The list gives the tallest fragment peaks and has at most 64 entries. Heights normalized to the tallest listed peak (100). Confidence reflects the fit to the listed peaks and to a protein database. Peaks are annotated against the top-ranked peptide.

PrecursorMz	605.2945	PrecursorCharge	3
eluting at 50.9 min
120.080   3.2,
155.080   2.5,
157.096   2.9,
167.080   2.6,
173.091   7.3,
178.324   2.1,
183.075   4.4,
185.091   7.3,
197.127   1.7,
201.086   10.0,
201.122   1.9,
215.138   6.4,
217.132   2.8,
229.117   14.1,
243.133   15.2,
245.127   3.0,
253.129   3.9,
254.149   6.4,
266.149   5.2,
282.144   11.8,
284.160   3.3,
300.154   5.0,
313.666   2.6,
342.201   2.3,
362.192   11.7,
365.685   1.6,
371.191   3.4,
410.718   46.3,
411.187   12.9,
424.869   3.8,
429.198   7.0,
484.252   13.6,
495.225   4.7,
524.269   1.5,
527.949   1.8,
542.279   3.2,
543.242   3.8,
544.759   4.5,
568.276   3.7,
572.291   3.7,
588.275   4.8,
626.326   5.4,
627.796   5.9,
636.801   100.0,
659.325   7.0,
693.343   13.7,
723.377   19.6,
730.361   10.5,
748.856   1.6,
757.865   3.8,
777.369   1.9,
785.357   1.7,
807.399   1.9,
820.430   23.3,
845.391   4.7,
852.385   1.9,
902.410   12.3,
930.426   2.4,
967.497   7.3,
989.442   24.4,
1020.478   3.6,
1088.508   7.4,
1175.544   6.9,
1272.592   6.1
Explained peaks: internal PS-CO 157.10; internal PS-H2O 167.08; a2 173.09; b2-H2O 183.08; internal PS 185.09; b2 201.09; internal VE-CO 201.12; internal EI-CO 215.14; internal VE 229.12; internal EI 243.13; y2 253.13; internal PSV-H2O 266.15; b3-H2O 282.14; internal PSV 284.16; b3 300.15; internal VEI 342.20; y6²⁺ 365.69; internal PSVS 371.19; b4-H2O 411.19; b4 429.20; y9²⁺ 495.23; b5-H2O 524.27; b5 542.28; internal PSVSGD 543.24; y10²⁺ 544.76; y4 572.29; y11²⁺ 588.28; y12-H2O²⁺ 627.80; y12²⁺ 636.80; y5 659.33; y13²⁺ 693.34; y6 730.36; y14-H2O²⁺ 748.86; y14²⁺ 757.87; y15²⁺ 807.40; y7 845.39; y8 902.41; y9 989.44; y10 1088.51; y11 1175.54; y12 1272.59
Proposed peptide: EAVEIPSVSGDASYRPH
Estimated confidence: 99%
Modified residues: none; Formula: C78H120N22O28; Calculated monoisotopic mass: 1812.8642 Da; Precursor mass error: -1.4 ppm; Share of listed intensity explained: 68%; Backbone bonds with an ion: 13 of 16; Observed mass: 1812.862 Da; Order taken from the database: E1-A2, Y14-R15, P16-H17

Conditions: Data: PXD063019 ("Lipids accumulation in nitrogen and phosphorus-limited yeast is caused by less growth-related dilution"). Organisms in this study: Yarrowia lipolytica and Rhodotorula toruloides. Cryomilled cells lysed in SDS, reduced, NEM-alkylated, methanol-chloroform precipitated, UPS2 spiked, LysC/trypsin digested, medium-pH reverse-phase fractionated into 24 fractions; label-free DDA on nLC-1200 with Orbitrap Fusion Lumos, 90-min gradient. Sample conditions: strain: IFO0880; material: cells; method: label-free data-dependent acquisition, Orbitrap Fusion Lumos. The proteins had been digested by trypsin. Ions fragmented via HCD.